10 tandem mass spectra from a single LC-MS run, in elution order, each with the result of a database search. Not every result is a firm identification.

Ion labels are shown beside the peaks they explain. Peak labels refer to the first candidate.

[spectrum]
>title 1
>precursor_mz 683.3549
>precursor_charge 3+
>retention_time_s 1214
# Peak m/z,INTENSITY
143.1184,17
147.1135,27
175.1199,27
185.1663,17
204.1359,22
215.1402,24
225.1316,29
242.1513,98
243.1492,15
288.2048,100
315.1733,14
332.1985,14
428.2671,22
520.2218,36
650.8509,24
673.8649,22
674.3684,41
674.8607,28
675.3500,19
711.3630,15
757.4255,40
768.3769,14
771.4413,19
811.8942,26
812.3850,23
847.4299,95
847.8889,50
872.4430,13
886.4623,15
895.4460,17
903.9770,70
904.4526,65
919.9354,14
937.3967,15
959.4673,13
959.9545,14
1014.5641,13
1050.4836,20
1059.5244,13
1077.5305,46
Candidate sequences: no peptide assigned

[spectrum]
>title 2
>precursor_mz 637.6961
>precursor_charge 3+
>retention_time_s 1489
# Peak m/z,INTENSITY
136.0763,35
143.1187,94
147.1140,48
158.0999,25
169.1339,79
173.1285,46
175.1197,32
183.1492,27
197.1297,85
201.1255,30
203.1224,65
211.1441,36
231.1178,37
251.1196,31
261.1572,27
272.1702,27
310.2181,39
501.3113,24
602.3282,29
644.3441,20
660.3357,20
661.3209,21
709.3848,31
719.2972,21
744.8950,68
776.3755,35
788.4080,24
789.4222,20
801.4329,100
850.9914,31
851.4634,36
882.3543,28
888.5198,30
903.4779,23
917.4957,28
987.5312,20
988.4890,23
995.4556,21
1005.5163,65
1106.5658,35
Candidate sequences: unassigned

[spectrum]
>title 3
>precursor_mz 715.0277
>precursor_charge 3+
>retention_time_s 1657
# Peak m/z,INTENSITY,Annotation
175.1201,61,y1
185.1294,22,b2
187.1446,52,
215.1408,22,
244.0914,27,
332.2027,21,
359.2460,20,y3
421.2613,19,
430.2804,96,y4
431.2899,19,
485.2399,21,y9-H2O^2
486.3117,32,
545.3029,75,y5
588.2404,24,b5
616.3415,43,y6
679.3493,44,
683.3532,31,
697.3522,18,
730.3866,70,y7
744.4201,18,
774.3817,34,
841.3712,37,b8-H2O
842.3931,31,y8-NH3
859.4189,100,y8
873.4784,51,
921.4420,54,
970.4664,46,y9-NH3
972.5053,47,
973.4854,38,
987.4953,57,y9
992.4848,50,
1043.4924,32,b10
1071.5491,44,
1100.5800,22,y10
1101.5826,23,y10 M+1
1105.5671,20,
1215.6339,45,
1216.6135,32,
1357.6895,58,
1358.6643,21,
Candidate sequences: {"IADQC(cam)PSSLAIQENAN(deam)ALAR": 0.99}
Elemental formula: C88H147N27O33S | Cleavages seen: 11 of 19

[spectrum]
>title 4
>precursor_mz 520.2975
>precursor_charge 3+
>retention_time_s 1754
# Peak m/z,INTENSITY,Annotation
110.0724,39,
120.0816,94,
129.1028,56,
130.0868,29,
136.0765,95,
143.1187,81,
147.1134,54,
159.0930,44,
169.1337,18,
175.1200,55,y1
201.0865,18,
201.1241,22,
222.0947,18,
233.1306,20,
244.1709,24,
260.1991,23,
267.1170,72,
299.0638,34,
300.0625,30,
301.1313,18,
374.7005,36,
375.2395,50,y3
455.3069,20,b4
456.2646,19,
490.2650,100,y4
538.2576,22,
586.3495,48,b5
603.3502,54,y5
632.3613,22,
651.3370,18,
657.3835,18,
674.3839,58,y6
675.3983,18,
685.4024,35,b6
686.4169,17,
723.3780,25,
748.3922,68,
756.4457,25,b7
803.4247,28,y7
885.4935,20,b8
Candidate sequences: {"VNK(me)VMVAEALDISR": 0.85}
Elemental formula: C67H119N19O21S | Cleavages seen: 9 of 13

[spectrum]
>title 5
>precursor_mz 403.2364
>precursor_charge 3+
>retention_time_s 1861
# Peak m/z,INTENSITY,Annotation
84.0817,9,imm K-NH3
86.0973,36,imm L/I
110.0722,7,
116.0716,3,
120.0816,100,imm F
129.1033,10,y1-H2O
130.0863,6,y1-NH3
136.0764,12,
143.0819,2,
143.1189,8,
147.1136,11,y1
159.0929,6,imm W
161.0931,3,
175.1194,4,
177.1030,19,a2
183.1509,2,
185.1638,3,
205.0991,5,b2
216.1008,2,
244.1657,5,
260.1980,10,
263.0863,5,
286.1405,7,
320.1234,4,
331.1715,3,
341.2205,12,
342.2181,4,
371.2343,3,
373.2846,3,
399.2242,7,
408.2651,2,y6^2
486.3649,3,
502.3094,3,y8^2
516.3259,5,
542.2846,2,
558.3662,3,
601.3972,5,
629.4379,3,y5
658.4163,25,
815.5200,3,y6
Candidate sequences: {"GFSTWLK(me)LNK": 0.35}

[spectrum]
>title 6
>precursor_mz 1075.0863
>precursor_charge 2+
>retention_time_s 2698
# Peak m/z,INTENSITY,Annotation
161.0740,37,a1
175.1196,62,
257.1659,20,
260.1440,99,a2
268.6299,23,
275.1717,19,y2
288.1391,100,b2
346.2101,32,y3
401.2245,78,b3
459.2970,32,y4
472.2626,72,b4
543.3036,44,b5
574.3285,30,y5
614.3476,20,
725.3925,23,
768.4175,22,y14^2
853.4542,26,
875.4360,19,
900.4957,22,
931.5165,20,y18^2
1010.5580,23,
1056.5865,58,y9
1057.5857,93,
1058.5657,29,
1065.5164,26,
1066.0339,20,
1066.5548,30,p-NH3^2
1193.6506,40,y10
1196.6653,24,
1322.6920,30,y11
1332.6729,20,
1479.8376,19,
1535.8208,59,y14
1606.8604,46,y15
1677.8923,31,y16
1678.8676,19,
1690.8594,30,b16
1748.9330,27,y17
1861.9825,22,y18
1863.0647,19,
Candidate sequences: {"(cam)-MVLAAAGGVEHQQLLDLAQK": 0.65, "M(cam)VLAAAGGVEHQQLLDLAQK": 0.05}
The peaks do not settle the modification site.

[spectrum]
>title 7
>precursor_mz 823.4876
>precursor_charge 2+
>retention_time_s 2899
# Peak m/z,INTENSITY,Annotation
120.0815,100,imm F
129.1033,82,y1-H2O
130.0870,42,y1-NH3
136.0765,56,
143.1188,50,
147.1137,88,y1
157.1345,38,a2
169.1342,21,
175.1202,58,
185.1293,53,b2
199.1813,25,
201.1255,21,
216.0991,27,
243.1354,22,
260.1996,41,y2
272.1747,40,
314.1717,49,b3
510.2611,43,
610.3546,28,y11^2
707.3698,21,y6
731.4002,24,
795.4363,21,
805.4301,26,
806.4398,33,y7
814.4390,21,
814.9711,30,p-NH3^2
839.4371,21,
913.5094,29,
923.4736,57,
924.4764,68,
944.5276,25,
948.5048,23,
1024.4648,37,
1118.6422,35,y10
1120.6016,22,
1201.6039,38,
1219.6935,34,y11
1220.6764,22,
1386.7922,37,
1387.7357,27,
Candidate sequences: {"ALELTGLK(me)VFGNEIK": 0.85}
Elemental formula: C76H128N18O22 | Cleavages seen: 8 of 14

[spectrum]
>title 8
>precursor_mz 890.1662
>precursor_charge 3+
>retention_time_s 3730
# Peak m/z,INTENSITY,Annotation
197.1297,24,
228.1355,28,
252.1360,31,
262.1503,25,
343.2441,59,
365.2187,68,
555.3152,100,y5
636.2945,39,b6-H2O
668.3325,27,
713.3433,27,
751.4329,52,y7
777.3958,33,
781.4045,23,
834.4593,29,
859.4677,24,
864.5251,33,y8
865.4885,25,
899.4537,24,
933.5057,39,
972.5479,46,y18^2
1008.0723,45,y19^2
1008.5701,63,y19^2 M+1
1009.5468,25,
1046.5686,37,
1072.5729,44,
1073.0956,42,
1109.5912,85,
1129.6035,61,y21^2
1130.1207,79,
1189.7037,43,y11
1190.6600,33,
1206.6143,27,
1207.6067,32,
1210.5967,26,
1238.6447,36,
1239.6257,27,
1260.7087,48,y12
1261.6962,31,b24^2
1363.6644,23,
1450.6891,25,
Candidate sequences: {"EPALNEANLSNLK(me)APLDIPVPDPVK": 0.35}

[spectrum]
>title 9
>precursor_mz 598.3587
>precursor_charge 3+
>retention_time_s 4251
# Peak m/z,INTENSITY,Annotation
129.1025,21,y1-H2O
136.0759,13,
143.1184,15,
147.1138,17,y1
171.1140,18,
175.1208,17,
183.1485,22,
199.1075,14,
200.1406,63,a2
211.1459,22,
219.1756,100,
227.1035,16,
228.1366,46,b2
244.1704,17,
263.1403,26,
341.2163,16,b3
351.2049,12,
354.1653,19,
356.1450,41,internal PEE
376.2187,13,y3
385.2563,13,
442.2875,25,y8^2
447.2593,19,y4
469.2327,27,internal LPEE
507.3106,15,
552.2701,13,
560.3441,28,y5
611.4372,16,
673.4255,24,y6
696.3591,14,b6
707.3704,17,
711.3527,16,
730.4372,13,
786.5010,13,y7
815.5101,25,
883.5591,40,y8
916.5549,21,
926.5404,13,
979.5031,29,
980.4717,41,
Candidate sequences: {"(cam)-GLLPEELTPLILATQK": 0.70}

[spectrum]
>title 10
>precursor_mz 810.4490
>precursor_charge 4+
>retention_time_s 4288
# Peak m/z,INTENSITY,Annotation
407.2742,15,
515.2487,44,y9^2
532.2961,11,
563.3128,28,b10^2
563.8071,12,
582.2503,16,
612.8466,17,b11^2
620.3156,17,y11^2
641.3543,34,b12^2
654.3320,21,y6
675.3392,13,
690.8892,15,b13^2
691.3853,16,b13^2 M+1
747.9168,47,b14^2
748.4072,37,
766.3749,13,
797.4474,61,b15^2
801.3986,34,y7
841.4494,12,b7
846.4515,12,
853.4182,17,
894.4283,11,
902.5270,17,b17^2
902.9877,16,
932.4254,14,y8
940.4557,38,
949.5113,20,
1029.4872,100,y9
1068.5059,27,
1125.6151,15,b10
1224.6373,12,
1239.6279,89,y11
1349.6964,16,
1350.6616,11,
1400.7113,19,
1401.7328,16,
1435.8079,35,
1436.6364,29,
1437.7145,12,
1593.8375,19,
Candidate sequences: {"K(me)YAHLVDVGQVGVNVPIPVPLPMFSFTGSR": 0.30, "KYAHLVD(me)VGQVGVNVPIPVPLPMFSFTGSR": 0.05}
The peaks do not settle the modification site.

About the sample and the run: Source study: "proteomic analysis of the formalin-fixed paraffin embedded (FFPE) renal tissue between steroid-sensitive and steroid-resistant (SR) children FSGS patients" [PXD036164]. Species of origin: Homo sapiens. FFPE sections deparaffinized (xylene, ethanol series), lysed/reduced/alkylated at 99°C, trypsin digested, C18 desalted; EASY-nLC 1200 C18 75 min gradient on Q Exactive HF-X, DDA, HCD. Sample details: material: kidney biopsy, formalin-fixed paraffin-embedded; clinical group: focal segmental glomerulosclerosis (children). Digestion protease: trypsin. The spectra were recorded with HCD fragmentation.